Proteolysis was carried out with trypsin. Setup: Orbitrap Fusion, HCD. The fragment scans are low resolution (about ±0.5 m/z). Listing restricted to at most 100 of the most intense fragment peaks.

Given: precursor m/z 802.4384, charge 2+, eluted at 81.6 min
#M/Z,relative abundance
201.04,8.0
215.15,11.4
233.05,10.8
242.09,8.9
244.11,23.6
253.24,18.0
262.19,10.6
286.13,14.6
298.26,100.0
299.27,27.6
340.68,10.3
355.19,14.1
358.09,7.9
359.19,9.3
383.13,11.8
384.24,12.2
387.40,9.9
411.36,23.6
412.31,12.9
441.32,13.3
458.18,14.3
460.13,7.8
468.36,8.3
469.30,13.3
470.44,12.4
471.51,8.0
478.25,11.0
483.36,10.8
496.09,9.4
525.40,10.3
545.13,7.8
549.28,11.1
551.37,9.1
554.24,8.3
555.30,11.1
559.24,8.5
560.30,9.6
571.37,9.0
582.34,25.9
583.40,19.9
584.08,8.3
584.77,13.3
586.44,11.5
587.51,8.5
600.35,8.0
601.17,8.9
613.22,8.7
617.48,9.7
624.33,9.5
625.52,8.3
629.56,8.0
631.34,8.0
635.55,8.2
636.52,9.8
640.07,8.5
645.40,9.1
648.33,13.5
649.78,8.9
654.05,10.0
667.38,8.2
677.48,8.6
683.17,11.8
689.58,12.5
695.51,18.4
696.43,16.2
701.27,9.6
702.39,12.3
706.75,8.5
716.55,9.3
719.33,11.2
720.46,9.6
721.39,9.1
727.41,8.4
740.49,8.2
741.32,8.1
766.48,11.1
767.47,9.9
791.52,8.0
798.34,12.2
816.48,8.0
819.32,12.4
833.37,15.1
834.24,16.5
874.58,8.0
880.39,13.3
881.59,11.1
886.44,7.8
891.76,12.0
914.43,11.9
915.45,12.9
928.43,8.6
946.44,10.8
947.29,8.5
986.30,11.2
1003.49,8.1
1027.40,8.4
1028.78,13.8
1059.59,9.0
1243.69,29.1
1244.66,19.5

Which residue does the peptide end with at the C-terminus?
Residue: threonine (T).

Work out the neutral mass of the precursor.
Taking the proton mass 1.00728 off the m/z and then multiplying by 2 gives 1602.862 Da.

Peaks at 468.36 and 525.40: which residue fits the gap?
Spacing 57.04 -> glycine (G), residue mass 57.02.

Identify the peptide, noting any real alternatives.
1. ALLIGGGIANFTDVAAT	0.99

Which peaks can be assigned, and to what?
y3 = 262.19; b3 = 298.26; b4 = 411.36; b5 = 468.36; b6 = 525.40; b7 = 582.34; b8-H2O = 677.48; b8 = 695.51; b9 = 766.48; b13 = 1243.69; b13 iso1 = 1244.66

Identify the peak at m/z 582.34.
The ion b7 gives the peak at m/z 582.34; it corresponds to the first 7 residues (ALLIGGG), charge 1+.